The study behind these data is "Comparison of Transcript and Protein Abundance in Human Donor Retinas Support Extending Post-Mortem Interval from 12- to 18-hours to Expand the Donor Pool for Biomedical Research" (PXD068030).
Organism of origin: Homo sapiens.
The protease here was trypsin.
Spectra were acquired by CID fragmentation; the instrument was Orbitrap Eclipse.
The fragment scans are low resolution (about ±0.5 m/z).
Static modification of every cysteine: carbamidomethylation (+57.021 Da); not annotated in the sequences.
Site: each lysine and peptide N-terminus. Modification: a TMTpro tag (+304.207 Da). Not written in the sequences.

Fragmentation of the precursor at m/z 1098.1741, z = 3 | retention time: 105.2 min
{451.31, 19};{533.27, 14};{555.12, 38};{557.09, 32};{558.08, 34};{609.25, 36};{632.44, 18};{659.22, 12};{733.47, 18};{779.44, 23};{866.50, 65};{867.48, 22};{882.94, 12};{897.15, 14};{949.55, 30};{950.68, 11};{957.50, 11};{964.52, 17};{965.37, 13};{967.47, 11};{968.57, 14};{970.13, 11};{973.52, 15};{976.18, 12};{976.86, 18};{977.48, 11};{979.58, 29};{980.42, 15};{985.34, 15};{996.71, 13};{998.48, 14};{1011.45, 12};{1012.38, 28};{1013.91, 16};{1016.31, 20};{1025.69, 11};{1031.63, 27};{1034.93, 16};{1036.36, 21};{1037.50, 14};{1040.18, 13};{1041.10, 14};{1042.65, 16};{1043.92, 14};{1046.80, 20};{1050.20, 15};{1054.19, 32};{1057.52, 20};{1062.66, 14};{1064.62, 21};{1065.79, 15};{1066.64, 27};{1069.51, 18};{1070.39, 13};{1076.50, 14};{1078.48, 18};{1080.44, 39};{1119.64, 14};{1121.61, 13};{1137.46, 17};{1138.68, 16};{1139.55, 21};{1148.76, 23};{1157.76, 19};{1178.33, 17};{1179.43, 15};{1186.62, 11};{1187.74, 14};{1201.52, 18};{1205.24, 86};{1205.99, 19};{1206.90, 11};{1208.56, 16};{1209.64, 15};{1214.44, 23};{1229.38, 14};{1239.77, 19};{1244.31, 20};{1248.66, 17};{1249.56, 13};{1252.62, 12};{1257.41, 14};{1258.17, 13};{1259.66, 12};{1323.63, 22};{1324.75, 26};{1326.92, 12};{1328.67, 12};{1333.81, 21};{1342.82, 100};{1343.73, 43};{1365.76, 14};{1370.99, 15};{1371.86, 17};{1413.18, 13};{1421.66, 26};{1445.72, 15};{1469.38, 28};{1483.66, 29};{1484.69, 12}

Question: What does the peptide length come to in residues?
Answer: 29 residues.

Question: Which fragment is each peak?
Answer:
451.31,y4
609.25,y6
779.44,y8
866.50,y9
979.58,y10
1080.44,y11
1365.76,y14
533.27,b2
632.44,b3
733.47,b4
949.55,b6
1064.62,b7
1121.61,b8
1208.56,b9
1323.63,b10
1483.66,b11
964.52,b15^2+
1078.48,b17^2+
1157.76,b19^2+
1342.82,b23^2+
1421.66,b25^2+
1205.24,b20-H2O^2+
867.48,y9 isotope
950.68,b6 isotope
980.42,y10 isotope
1065.79,b7 isotope
1209.64,b9 isotope
1484.69,b11 isotope

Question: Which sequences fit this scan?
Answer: EVVTSEDGSDCPEAM(ox)DLGTLSGIGTLDGF
Estimated confidence: 85%
Could also be: EVVTSEDGSDCP(ox)EAMDLGTLSGIGTLDGF, 10%
Positional isomers that this scan does not fully resolve.

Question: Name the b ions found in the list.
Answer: b2, b3, b4, b6, b7, b8, b9, b10, b11, b15, b17, b19, b23 and b25.

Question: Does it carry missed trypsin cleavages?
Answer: No site was missed.